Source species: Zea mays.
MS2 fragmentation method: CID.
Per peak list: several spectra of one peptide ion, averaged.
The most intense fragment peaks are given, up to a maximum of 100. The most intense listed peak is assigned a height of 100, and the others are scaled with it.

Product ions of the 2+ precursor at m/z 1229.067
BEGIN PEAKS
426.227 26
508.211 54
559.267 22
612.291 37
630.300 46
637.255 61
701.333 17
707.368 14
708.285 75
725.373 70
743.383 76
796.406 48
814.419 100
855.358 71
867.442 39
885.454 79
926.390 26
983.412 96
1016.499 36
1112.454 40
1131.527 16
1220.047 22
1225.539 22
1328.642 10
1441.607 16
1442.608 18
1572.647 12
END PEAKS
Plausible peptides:
- ATATVDALAAMDTLEGAFAEC(cam)SGGK 0.99
Calculated mass: 2456.1199 Da
Explained intensity: 96%
Order not fixed by the main ion series: A1-D6, C21-K25
Marked peaks: 426.23 b5-H2O+ | 508.21 y5+ | 559.27 b6+ | 612.29 b7-H2O+ | 630.30 b7+ | 637.26 y6+ | 708.29 y7+ | 725.37 b8-H2O+ | 743.38 b8+ | 796.41 b9-H2O+ | 814.42 b9+ | 855.36 y8+ | 867.44 b10-H2O+ | 885.45 b10+ | 926.39 y9+ | 983.41 y10+ | 1016.50 b11+ | 1112.45 y11+ | 1131.53 b12+ | 1220.05 parent-H2O++ | 1225.54 y12+ | 1441.61 y14+ | 1442.61 y14+ 13C | 1572.65 y15+